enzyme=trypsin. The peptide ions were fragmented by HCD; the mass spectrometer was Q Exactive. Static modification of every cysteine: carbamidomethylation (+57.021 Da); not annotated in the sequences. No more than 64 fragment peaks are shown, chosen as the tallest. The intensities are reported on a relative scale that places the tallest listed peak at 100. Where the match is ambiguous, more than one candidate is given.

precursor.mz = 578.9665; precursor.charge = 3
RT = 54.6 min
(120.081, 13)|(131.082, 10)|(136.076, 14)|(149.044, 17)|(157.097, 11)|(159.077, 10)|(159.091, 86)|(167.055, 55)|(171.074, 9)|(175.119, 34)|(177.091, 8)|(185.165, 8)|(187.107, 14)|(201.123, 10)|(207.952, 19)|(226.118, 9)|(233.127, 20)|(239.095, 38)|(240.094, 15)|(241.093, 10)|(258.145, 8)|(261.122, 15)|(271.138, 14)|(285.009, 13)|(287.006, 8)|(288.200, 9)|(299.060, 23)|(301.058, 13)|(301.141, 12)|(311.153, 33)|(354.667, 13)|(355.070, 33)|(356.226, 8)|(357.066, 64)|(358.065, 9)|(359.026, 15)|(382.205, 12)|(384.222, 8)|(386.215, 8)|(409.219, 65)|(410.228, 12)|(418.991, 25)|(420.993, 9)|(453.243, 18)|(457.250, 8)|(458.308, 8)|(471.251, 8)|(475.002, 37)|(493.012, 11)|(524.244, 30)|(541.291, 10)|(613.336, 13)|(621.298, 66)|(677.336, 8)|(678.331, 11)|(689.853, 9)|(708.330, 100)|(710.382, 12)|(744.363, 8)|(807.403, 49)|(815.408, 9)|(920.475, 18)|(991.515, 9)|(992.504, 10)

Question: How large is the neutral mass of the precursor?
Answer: The m/z less the proton mass (1.00728), all multiplied by 3, is 1733.878 Da.

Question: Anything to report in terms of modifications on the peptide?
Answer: No modification to report.

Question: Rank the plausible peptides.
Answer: GTWSLGAAALVSPDAYR (almost certain)

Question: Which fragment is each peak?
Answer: 175.119 is y1; 409.219 is y3; 524.244 is y4; 621.298 is y5; 311.153 is y5++; 708.330 is y6; 354.667 is y6++; 807.403 is y7; 920.475 is y8; 991.515 is y9; 159.077 is b2; 744.363 is b8; 815.408 is b9; 131.082 is a2; 187.107 is int VS; 201.123 is int SL; 258.145 is int SLG; 271.138 is int GAAA; 136.076 is Y immonium; 159.091 is W immonium

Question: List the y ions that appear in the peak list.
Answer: y1, y3, y4, y5, y6, y7, y8 and y9.

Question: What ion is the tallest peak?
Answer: m/z 708.330: y6, the last 6 residues (SPDAYR), charge 1+.

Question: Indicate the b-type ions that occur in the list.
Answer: b2, b8 and b9.